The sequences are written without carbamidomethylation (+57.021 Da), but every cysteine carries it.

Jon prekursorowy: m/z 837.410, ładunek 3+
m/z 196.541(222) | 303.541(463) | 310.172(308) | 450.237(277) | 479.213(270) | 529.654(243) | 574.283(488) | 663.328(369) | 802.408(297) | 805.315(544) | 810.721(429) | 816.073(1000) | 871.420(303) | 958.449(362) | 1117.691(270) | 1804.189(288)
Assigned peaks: y6 at 663.328 | y8 at 871.420 | y9 at 958.449 | b7 at 802.408 | b8 2+ at 450.237 | p-CH4SO 3+ at 816.073
Candidate sequences:
* RQPYAVSPLAGM[Oxidation]QHSAHSWGTGR [60%]
Observed mass: 2509.208 Da

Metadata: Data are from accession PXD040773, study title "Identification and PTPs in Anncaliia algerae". Organism: Anncaliia algerae. The study sought new polar tube proteins of the microsporidian Anncaliia algerae. Polar tubes were purified from germinated spores, and their proteins were extracted in three ways (total extract, SDS extract, and sequential SDS then DTT extract) and identified by LC-MS/MS. The sample: material: purified polar tubes from germinated spores; extract: 2.5% SDS extract. Digested with trypsin. Instrument: Q Exactive HF, HCD.